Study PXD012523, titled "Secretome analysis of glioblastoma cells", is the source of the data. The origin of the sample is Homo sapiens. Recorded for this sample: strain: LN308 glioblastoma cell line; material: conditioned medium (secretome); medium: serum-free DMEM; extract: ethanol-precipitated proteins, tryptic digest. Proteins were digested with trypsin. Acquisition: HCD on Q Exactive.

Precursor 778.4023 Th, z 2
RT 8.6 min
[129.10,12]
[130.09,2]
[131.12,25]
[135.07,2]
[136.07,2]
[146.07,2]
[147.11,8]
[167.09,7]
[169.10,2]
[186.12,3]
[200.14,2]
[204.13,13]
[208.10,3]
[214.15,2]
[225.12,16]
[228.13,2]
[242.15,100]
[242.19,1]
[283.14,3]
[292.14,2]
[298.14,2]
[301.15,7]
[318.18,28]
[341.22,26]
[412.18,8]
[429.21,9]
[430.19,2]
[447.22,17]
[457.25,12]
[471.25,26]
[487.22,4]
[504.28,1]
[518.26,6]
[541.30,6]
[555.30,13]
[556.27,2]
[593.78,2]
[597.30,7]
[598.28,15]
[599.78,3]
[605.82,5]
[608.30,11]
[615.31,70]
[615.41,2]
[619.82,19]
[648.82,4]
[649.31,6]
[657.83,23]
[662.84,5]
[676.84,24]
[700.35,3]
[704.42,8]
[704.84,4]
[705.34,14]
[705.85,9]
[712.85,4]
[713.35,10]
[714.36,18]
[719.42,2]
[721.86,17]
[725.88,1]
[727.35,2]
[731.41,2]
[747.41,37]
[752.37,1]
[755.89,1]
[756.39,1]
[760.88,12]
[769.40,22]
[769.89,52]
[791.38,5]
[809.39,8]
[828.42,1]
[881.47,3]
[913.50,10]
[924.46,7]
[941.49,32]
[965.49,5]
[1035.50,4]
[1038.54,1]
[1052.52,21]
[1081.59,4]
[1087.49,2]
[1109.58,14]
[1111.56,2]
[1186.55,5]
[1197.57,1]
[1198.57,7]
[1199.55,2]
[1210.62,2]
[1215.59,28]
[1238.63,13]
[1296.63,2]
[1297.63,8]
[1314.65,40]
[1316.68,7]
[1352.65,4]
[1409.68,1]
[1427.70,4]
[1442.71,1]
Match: IQVYSRH[Carbamidomethyl]PAENGK
Probability: 90%
Modifications: carbamidomethylation on H7 | Chemical formula: C67H106N22O21 | Calculated mass: 1554.7903 Da | Error: -0.2 ppm | Species: Homo sapiens
Peak assignments: b_2 (242.15); y_6 (615.31); precursor-NH3 2+ (769.89); y_11 (1314.65); b_6 (747.41); b_7 (941.49); y_10 (1215.59); y_3 (318.18); b_3 (341.22); b_7 2+ (471.25); b_11 2+ (676.84); y_11 2+ (657.83); precursor-H2O 2+ (769.40); y_9 (1052.52); b_10 2+ (619.82); y_12 2+ (721.86); y_4 (447.22); b_2-NH3 (225.12); y_6-NH3 (598.28); b_9 (1109.58); y_2 (204.13); b_10 (1238.63); b_9 2+ (555.30); y_1-H2O (129.10); y_10 2+ (608.30); y_12-NH3 2+ (713.35); a_7 (913.50); y_4-H2O (429.21); y_7 (809.39); internal PAEN (412.18); y_11-NH3 (1297.63); y_1 (147.11); y_10-NH3 (1198.57); b_7-NH3 (924.46); y_3-NH3 (301.15); y_6-H2O (597.30); y_11-NH3 2+ (649.31); y_5 (518.26); y_7-H2O (791.38); y_8 (965.49); y_12-H2O 2+ (712.85); y_9-NH3 (1035.50); a_9 (1081.59); y_10-NH3 2+ (599.78); y_2-H2O (186.12); a_2 (214.15); y_4-NH3 (430.19); a_10 (1210.62); a_6 (719.42); internal QV (228.13); internal PA (169.10); Imm-Y (136.07); y_1-NH3 (130.09); internal QV-CO (200.14); internal PAE (298.14); internal H[Carbamidomethyl]P (292.14); y_10-H2O (1197.57); b_4 (504.28); y_12 (1442.71); b_12 (1409.68); b_8 (1038.54)